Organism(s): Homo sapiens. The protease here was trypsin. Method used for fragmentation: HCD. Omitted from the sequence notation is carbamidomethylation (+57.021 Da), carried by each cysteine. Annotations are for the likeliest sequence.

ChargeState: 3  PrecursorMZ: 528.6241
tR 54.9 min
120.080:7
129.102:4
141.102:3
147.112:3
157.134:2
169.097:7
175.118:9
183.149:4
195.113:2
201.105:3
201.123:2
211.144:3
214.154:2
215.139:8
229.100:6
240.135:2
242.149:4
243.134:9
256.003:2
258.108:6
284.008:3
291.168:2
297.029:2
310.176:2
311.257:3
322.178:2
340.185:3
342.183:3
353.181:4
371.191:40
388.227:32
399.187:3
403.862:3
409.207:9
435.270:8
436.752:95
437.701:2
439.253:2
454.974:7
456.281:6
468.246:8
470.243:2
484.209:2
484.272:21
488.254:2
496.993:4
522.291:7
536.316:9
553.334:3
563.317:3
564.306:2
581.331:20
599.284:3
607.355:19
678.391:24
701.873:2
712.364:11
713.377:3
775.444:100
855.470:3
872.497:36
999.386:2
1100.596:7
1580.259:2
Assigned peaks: {"y7": 775.444, "y8++": 436.752, "b3": 371.191, "y8": 872.497, "y7++": 388.227, "y6": 678.391, "b4": 484.272, "b5": 581.331, "y5": 607.355, "b6": 712.364, "b2": 243.134, "y1": 175.118, "y4": 536.316, "internal EQLP": 468.246, "a2": 215.139, "y3": 435.270, "y10": 1100.596, "F immonium": 120.080, "internal PA": 169.097, "a4": 456.281, "internal EQ": 258.108, "internal PM": 229.100, "internal QL": 242.149, "internal LP-CO": 183.149, "b3-H2O": 353.181, "a5": 553.334, "internal LP": 211.144, "internal PM-CO": 201.105, "internal LPM": 342.183, "internal PA-CO": 141.102, "y8-NH3": 855.470, "b5-H2O": 563.317, "internal PAA": 240.135, "internal QL-CO": 214.154, "b5-NH3": 564.306, "internal QLPM": 470.243, "internal PP": 195.113}
Sequence: IEQLPMPPAATFIR
Match confidence: 0.99
PTMs: none
Elemental formula: C73H118N18O19S
Calculated mass: 1582.8541 Da
Precursor error: -2.3 ppm
Cleavages seen: 11 of 13
Protein's organism: Homo sapiens
Precursor neutral mass: 1582.850 Da
Order not fixed by the main ion series: I1-E2, F12-I13